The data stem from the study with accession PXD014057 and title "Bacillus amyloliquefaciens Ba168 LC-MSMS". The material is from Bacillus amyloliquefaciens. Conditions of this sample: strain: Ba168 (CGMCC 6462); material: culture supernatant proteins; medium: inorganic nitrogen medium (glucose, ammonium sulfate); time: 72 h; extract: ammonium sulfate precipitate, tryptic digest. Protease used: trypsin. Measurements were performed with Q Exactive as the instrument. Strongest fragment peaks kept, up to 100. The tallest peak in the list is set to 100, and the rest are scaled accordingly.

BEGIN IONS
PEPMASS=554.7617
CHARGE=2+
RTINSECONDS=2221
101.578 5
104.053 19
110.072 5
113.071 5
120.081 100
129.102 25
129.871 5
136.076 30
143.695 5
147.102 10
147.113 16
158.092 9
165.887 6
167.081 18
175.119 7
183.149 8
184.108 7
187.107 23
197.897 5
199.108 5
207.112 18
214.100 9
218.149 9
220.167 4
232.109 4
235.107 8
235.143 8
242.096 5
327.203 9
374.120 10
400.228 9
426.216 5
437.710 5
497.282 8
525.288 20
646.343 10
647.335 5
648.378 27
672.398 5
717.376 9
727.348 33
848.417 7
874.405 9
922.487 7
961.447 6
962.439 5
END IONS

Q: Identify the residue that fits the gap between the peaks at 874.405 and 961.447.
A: gap=87.042; residue=serine (S); residue mass=87.032

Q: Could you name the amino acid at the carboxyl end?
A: That is arginine (R).

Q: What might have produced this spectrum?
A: FSFSDVHNR (99%)

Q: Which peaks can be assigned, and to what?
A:
* 110.072 = imm. H
* 120.081 = imm. F
* 158.092 = y1-NH3
* 175.119 = y1
* 207.112 = a2
* 235.107 = b2
* 426.216 = y3
* 437.710 = y7++
* 525.288 = y4
* 727.348 = y6
* 874.405 = y7
* 961.447 = y8